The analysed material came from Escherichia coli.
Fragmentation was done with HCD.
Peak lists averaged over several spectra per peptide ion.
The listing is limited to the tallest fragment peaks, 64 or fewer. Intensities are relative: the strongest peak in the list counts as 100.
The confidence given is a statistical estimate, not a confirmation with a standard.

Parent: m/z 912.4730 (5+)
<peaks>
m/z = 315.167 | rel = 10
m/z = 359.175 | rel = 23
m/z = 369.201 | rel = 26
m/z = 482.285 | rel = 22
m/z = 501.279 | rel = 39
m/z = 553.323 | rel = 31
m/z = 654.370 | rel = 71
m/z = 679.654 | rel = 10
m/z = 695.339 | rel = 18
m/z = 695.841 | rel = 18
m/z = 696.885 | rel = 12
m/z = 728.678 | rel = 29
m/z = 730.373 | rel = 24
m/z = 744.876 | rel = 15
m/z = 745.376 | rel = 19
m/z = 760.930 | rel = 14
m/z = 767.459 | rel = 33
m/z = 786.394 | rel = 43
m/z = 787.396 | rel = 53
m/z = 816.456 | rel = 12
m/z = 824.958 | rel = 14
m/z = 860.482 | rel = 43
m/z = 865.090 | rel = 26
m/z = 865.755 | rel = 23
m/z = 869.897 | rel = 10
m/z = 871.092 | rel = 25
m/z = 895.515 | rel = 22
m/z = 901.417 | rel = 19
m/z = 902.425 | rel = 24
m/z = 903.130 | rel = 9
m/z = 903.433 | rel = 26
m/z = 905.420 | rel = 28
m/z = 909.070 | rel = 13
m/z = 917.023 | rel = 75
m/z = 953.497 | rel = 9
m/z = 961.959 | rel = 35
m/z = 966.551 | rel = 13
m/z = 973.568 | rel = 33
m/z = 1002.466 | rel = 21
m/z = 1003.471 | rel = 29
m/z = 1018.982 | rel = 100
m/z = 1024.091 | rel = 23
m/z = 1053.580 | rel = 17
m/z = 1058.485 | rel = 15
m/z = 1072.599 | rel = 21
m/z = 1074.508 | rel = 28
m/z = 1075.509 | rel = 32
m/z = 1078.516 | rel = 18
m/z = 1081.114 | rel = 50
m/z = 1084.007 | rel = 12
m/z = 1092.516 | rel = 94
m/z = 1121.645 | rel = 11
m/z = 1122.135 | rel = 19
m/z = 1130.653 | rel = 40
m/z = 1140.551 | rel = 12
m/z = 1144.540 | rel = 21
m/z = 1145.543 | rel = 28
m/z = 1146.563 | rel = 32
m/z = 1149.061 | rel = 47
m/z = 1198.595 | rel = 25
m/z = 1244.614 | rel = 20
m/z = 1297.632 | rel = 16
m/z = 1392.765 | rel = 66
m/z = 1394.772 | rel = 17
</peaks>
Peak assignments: 369.20: y3 | 482.29: y4 | 553.32: y5 | 654.37: y6 | 767.46: y7 | 895.52: y8 | 966.55: y9 | 1053.58: y10 | 1392.77: y13 | 696.89: y13++ | 760.93: y14++ | 824.96: y15++ | 860.48: y16++ | 917.02: y17++ | 973.57: y18++ | 1024.09: y19++ | 869.90: b18++ | 905.42: b19++ | 961.96: b20++ | 816.46: y15-NH3++ | 1072.60: y20-H2O++ | 1122.14: y21-H2O++ | 1084.01: b22-H2O++ | 1140.55: b23-H2O++ | 909.07: parent-NH3^5
Hits: {"MDGNKQEAALGAGAAHSEALN(+0.98)FIVN(+0.98)TILAQKPELSAQLTAIGHR": "medium, 80%", "MDGN(+0.98)KQEAALGAGAAHSEALN(+0.98)FIVNTILAQKPELSAQLTAIGHR": "very low, 10%"}
From protein: Acetate kinase (ackA, P0A6A3) | Position in protein: 48-91